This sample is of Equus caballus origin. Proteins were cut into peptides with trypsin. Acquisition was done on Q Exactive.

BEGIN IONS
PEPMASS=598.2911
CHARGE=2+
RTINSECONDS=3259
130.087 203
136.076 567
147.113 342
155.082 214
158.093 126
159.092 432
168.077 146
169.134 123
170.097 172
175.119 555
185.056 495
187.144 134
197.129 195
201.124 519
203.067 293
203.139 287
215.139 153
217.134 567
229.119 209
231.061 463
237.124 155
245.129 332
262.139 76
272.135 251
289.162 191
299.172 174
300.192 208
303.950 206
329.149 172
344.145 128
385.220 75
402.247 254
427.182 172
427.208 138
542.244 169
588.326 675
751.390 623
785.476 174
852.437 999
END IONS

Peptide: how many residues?
9 residues in total.

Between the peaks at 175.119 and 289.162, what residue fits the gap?
Gap of 114.043 observed, consistent with residue mass 114.043 for asparagine (N).

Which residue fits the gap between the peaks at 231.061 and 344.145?
The gap comes to 113.084. The residue that fits is leucine or isoleucine (L/I), residue mass 113.084.

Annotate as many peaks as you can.
175.12 y1+ +R | 289.16 y2+ +N | 402.25 y3+ +L | 588.33 y4+ +W | 751.39 y5+ +Y | 852.44 y6+ +T | 231.06 b2+ +DD | 344.15 b3+ +I | 158.09 y1-NH3+ | 272.14 y2-NH3+ | 385.22 y3-NH3+ | 427.18 b4-H2O+ | 203.07 a2+ | 187.14 int. IT-CO | 197.13 int. IT-H2O | 201.12 int. DI-CO | 215.14 int. IT | 229.12 int. DI | 136.08 imm(Y) | 159.09 imm(W)

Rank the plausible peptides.
1. DDITYWLNR (0.99)

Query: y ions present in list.
y1, y2, y3, y4, y5 and y6.

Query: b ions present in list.
b2 and b3.

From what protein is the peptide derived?
ECRG4 augurin (A0A9L0SGK4), residues 214 to 222 (shared; other genes: 3).

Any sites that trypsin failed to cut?
No missed cleavages.